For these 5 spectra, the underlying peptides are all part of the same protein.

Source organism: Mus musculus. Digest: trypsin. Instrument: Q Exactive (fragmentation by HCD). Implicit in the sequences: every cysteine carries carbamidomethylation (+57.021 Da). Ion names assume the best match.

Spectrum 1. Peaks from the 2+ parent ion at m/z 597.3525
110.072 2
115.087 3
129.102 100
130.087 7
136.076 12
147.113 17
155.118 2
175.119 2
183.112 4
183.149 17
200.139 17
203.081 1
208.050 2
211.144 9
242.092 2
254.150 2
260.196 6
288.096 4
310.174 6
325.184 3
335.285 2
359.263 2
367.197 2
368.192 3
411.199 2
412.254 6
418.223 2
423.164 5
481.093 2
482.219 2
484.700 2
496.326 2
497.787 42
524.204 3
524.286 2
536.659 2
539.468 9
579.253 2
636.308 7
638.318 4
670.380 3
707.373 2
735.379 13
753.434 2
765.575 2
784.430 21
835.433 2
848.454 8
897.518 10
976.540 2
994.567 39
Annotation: 147.113: y1 +K, 260.196: y2 +L, 359.263: y3 +V, 496.326: y4 +H, 670.380: y6 +SS, 784.430: y7 +N, 897.518: y8 +L, 994.567: y9 +P, 497.787: y9++, 200.139: b2 +AK, 835.433: b8, 418.223: b8++, 129.102: y1-H2O, 130.087: y1-NH3, 183.112: b2-NH3, 254.150: b5-NH3++, 183.149: int(PL-CO), 211.144: int(PL), 325.184: int(PLN), 411.199: int(SSHV), 636.308: int(PLNSSH), 110.072: H immonium
Peptide matches:
1. AKPLNSSHVLK	very strong

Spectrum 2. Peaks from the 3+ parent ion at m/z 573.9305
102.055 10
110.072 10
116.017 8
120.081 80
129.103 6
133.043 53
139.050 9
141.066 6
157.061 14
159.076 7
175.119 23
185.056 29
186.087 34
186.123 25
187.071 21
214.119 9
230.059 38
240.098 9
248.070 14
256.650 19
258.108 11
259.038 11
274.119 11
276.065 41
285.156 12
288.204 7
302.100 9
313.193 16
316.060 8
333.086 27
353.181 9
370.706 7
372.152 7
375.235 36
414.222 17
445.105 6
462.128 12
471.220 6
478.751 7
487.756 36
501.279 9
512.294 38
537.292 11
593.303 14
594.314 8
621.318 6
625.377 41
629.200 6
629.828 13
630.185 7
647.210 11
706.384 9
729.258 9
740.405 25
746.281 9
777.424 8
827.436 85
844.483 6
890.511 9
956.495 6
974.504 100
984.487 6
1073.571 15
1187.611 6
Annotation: 175.119: y1 +R, 288.204: y2 +L, 375.235: y3 +S, 512.294: y4 +H, 256.650: y4++, 625.377: y5 +L, 313.193: y5++, 740.405: y6 +D, 370.706: y6++, 827.436: y7 +S, 414.222: y7++, 974.504: y8 +F, 487.756: y8++, 1073.571: y9 +V, 537.292: y9++, 1187.611: y10 +N, 594.314: y10++, 629.828: y11++ +A, 276.065: b2 +CD, 333.086: b3 +G, 462.128: b4 +E, 647.210: b6 +AN, 746.281: b7 +V, 956.495: y8-H2O, 478.751: y8-H2O++, 621.318: y11-NH3++, 629.200: b6-H2O, 630.185: b6-NH3, 729.258: b7-NH3, 133.043: a1, 248.070: a2, 159.076: int(GE-CO), 186.087: int(AN), 186.123: int(NV-CO), 187.071: int(GE), 214.119: int(NV), 240.098: int(GEA-H2O), 258.108: int(GEA), 285.156: int(ANV), 302.100: int(DGE), 372.152: int(GEAN), 102.055: E immonium, 110.072: H immonium, 120.081: F immonium
Peptide matches:
1. CDGEANVFSDLHSLR	very strong

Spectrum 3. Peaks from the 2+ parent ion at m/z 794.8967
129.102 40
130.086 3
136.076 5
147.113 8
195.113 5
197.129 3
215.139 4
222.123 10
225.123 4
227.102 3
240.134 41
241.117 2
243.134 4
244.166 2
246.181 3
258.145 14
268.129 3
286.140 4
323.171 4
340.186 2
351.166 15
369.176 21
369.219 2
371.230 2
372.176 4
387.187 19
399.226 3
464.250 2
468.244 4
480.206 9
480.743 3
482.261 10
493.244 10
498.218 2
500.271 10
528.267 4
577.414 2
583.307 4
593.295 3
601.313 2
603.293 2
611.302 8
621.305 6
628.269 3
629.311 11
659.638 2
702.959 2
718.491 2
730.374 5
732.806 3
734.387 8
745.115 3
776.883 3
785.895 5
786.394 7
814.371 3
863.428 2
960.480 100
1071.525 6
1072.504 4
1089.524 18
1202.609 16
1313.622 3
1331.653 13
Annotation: 147.113: y1 +K, 246.181: y2 +V, 493.244: y4 +CS, 621.305: y5 +Q, 734.387: y6 +L, 863.428: y7 +E, 960.480: y8 +P, 480.743: y8++, 1089.524: y9 +E, 1202.609: y10 +L, 1331.653: y11 +E, 730.374: y12++ +K, 258.145: b2 +EK, 387.187: b3 +E, 500.271: b4 +L, 629.311: b5 +E, 129.102: y1-H2O, 130.086: y1-NH3, 603.293: y5-H2O, 1072.504: y9-NH3, 593.295: y10-NH3++, 240.134: b2-H2O, 241.117: b2-NH3, 369.176: b3-H2O, 482.261: b4-H2O, 611.302: b5-H2O, 785.895: precursor-H2O++, 215.139: int(EL-CO), 225.123: int(EL-H2O), 227.102: int(EP), 243.134: int(EL), 340.186: int(LEP), 371.230: int(KEL), 372.176: int(ELE), 468.244: int(PELQ), 786.394: precursor-H2O++ isotope
Peptide matches:
1. EKELEPELQCSVK	very strong

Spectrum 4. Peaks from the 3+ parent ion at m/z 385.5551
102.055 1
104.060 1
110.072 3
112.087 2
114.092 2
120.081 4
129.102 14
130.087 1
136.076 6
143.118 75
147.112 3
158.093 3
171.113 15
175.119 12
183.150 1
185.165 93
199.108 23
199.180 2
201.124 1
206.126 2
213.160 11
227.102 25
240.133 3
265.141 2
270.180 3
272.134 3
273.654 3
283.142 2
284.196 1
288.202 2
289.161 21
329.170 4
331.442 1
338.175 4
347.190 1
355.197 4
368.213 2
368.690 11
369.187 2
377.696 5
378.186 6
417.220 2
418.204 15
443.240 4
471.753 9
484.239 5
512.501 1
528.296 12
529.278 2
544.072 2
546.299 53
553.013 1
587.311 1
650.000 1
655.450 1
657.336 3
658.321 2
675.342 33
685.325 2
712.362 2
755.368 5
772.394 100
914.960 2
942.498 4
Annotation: 175.119: y1 +R, 289.161: y2 +N, 418.204: y3 +E, 546.299: y4 +K, 273.654: y4++, 675.342: y5 +E, 338.175: y5++, 772.394: y6 +P, 443.240: y7++ +I, 942.498: y8 +G, 471.753: y8++, 528.296: y9++ +I, 213.160: b2 +VI, 270.180: b3 +G, 158.093: y1-NH3, 272.134: y2-NH3, 529.278: y4-NH3, 265.141: y4-NH3++, 657.336: y5-H2O, 658.321: y5-NH3, 329.170: y5-H2O++, 755.368: y6-NH3, 377.696: y6-H2O++, 378.186: y6-NH3++, 185.165: a2, 143.118: int(IG-CO), 171.113: int(IG), 199.108: int(PE-CO), 227.102: int(PE), 284.196: int(IGI), 355.197: int(PEK), 484.239: int(PEKE), 102.055: E immonium, 112.087: R-NH3 immonium
Peptide matches:
1. VIGIPEKENR	very strong

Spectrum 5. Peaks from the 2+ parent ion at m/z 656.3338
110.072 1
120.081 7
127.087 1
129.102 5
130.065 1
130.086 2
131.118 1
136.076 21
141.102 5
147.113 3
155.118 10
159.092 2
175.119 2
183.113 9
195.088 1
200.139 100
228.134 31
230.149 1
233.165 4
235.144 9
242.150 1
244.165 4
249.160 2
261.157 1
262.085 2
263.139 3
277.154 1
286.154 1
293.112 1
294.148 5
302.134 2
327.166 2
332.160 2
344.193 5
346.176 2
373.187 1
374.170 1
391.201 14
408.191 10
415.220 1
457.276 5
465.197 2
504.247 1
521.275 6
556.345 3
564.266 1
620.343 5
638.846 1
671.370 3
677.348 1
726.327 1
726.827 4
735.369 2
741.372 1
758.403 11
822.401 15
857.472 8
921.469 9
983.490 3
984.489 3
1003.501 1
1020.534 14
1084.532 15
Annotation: 147.113: y1 +K, 294.148: y2 +M(+15.99), 408.191: y3 +N, 521.275: y4 +L, 620.343: y5 +V, 735.369: y6 +D, 822.401: y7 +S, 921.469: y8 +V, 1084.532: y9 +Y, 228.134: b2 +NI, 391.201: b3 +Y, 129.102: y1-H2O, 130.086: y1-NH3, 230.149: y2-CH4SO, 344.193: y3-CH4SO, 457.276: y4-CH4SO, 504.247: y4-NH3, 556.345: y5-CH4SO, 671.370: y6-CH4SO, 758.403: y7-CH4SO, 857.472: y8-CH4SO, 1020.534: y9-CH4SO, 373.187: b3-H2O, 374.170: b3-NH3, 200.139: a2, 235.144: int(YV-CO), 249.160: int(IY-CO), 262.085: int(NM(+15.99)), 263.139: int(YV), 277.154: int(IY), 302.134: int(VSD), 415.220: int(SDVL), 465.197: int(YVSD), 136.076: Y immonium
Peptide matches:
1. NIYVSDVLNM(+15.99)K	very strong

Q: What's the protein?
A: LINE-1 type transposase domain-containing protein 1 (L1td1, Q587J6).

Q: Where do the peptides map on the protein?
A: AKPLNSSHVLK (131-141), EKELEPELQCSVK (229-241), CDGEANVFSDLHSLR (246-260), NIYVSDVLNMK (555-565), VIGIPEKENR (623-632).

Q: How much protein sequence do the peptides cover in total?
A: The coverage comes to 60 of 782 residues, or 8%.